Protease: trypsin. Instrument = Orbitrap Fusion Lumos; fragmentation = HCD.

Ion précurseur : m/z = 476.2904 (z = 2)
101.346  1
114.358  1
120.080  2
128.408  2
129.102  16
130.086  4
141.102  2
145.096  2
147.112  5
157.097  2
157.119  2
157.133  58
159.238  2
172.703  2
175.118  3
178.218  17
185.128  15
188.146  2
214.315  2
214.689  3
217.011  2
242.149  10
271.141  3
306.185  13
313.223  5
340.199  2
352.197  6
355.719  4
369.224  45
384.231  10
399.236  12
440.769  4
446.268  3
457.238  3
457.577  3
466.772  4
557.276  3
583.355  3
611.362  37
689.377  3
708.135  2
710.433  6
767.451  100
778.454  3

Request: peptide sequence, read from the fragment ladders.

Precursor m/z = 476.2904, charge = 2+, neutral mass = 950.566 Da.

y series, C-terminal end first, starting from the mass of water plus a proton (19.018):
y1 175.118: +156.100 = R
y3 369.224: +194.106 = tentatively P + P
y ion 611.362: +242.138 = a gap, perhaps E + L/I, or K + N
y ion 710.433: +99.071 = V
y ion 767.451: +57.018 = G
How far from the last y ion to MH+? 184.12 = a gap, perhaps A + L/I

Here is the b series, read from the N-terminus and starting from a proton (1.007):
b2 185.128: +184.121 = a gap, perhaps A + L/I
b3 242.149: +57.021 = G
b ion 583.355: +341.206 = a stretch that the mass alone does not identify
From the last b ion to the whole peptide (MH+ - H2O): 350.21 = a stretch that the mass alone does not identify

Together the steps give [184.121]GV[242.138][194.106]R, with each open stretch written as its mass.

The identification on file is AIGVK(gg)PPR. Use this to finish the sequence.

Gap 184.121 -> AI (184.121)
Gap 242.138 -> K(gg) (242.138)
Gap 194.106 -> PP (194.106)
Whole peptide: calculated 950.566 Da, measured 950.566.

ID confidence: 0.99
Identified fragments:
  175.118 y1
  369.224 y3
  611.362 y4
  306.185 y4++
  710.433 y5
  355.719 y5++
  767.451 y6
  384.231 y6++
  440.769 y7++
  185.128 b2
  242.149 b3
  583.355 b5
  352.197 y3-NH3
  157.133 a2
  129.102 GV-CO internal
  157.097 GV internal
  340.199 K(gg)P internal
  399.236 GVK(gg) internal